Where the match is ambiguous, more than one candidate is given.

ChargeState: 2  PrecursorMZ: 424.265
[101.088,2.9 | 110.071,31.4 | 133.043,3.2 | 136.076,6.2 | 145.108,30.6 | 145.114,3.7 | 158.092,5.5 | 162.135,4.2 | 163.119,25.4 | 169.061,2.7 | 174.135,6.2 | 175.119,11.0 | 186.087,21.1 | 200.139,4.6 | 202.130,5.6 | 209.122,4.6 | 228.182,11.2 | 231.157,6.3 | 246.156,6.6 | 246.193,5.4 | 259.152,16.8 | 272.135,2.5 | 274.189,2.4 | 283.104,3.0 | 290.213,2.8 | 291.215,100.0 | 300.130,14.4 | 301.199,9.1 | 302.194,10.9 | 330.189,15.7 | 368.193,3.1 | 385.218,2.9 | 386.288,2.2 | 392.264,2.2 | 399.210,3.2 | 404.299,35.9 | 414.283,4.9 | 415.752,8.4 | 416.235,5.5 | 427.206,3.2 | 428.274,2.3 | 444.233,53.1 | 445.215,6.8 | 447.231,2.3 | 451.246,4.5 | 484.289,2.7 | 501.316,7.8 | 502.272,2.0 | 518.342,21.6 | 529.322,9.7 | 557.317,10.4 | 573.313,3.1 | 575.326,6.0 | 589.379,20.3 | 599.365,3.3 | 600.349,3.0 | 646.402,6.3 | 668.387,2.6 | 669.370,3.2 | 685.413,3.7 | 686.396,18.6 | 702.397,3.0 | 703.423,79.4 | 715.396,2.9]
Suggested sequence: [+144.1021]-GGGGALK[+144.1021] 0.70
Neutral mass: 846.515 Da
Fragment annotation:
145.108: whole tag
174.135: a1
186.087: int GGA
202.130: b1
231.157: a2
259.152: b2
274.189: y1-NH3
291.215: y1
386.288: y2-H2O
404.299: y2
415.752: p-NH3^2
416.235: a5
444.233: b5
529.322: a6
557.317: b6
589.379: y5
646.402: y6

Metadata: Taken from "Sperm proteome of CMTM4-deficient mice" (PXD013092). This one is from Mus musculus. Recorded for this sample: material: sperm; itraq mix: Cmtm4 knockout and wild type. Proteolysis: trypsin. Mass spectrometer: Q Exactive.